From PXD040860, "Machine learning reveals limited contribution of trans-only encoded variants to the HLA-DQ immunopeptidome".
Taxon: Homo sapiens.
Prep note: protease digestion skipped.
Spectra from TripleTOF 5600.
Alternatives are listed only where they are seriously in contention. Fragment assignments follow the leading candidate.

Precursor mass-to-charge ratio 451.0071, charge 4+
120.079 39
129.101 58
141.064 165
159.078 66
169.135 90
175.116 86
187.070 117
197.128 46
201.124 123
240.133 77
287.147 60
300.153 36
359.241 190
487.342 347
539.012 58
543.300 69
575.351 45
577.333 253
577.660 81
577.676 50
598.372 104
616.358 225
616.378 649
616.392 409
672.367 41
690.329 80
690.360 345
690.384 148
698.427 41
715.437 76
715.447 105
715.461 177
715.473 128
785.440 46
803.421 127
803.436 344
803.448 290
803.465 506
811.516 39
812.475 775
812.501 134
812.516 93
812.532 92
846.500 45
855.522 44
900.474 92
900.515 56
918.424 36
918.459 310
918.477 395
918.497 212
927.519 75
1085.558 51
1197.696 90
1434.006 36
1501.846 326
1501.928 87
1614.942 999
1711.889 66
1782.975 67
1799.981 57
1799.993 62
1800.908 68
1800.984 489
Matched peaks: 120.079: F immonium, 159.078: a2, 175.116: y1, 187.070: b2, 300.153: b3, 359.241: y3, 487.342: y4, 577.333: y15^3, 577.660: y15^3 13C, 577.676: y15^3 13C, 598.372: y5-18, 616.378: y5, 698.427: y6-17, 715.447: y6, 812.501: y7, 927.519: y8, 1501.846: y13, 1614.942: y14, 1711.889: y15-18, 1800.984: prec
Peptide matches:
1) ADLFRGTLDPVEKALR, 99%
Elemental formula: C80H133N23O24
Error: +5.5 ppm
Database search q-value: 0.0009
Species: Homo sapiens
Neutral mass: 1799.999 Da